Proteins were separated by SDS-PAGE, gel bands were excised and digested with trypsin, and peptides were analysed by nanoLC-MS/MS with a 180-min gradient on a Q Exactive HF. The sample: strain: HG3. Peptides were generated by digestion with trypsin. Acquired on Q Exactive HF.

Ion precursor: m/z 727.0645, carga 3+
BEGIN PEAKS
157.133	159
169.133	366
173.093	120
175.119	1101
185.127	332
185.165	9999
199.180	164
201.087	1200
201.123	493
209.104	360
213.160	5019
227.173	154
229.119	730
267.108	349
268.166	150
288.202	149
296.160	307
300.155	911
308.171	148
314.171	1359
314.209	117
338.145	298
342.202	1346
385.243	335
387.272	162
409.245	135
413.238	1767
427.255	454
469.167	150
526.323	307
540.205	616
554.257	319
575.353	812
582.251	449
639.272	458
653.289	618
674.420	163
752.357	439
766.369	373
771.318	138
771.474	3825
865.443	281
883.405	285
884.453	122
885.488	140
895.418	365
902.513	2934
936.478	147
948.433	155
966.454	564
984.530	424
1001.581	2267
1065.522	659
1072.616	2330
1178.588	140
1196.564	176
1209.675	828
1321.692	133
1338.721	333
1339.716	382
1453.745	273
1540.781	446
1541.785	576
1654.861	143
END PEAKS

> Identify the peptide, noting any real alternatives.
IVEAILSDEHAVMPVSTVLR
Match confidence: near certain, 99%

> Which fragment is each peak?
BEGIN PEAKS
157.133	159 int(AI-CO)
169.133	366 ?
173.093	120 int(EA-CO)
175.119	1101 y_1
185.127	332 int(AI)
185.165	9999 a_2
199.180	164 int(IL-CO)
201.087	1200 int(EA)
201.123	493 int(LS)
209.104	360 int(HA)
213.160	5019 b_2
227.173	154 int(IL)
229.119	730 int(VE)
267.108	349 int(EH)
268.166	150 ?
288.202	149 y_2
296.160	307 int(EAI-H2O)
300.155	911 int(VEA)
308.171	148 int(HAV)
314.171	1359 int(EAI)
314.209	117 a_3
338.145	298 int(EHA)
342.202	1346 b_3
385.243	335 a_4
387.272	162 y_3
409.245	135 ?
413.238	1767 b_4
427.255	454 int(EAIL)
469.167	150 int(SDEH)
526.323	307 b_5
540.205	616 ?
554.257	319 ?
575.353	812 y_5
582.251	449 ?
639.272	458 ?
653.289	618 ?
674.420	163 y_6
752.357	439 ?
766.369	373 ?
771.318	138 ?
771.474	3825 y_7
865.443	281 ?
883.405	285 ?
884.453	122 ?
885.488	140 y_8-NH3
895.418	365 ?
902.513	2934 y_8
936.478	147 ?
948.433	155 ?
966.454	564 ?
984.530	424 ?
1001.581	2267 y_9
1065.522	659 ?
1072.616	2330 y_10
1178.588	140 ?
1196.564	176 ?
1209.675	828 y_11
1321.692	133 y_12-NH3
1338.721	333 y_12
1339.716	382 y_12 iso1
1453.745	273 y_13
1540.781	446 y_14
1541.785	576 y_14 iso1
1654.861	143 ?
END PEAKS

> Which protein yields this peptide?
L-lactate dehydrogenase (NMQ05_08265, A0ACD4BB00, Microbacterium maritypicum), residues 245 to 264 (not unique: other genes encoding it, 1).

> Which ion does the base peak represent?
m/z: 185.165 | Ion: a_2 | Description: the first 2 residues (IV), charge 1+, minus CO

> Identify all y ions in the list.
y1, y2, y3, y5, y6, y7, y8, y9, y10, y11, y12, y13 and y14.

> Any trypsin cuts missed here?
The peptide contains none.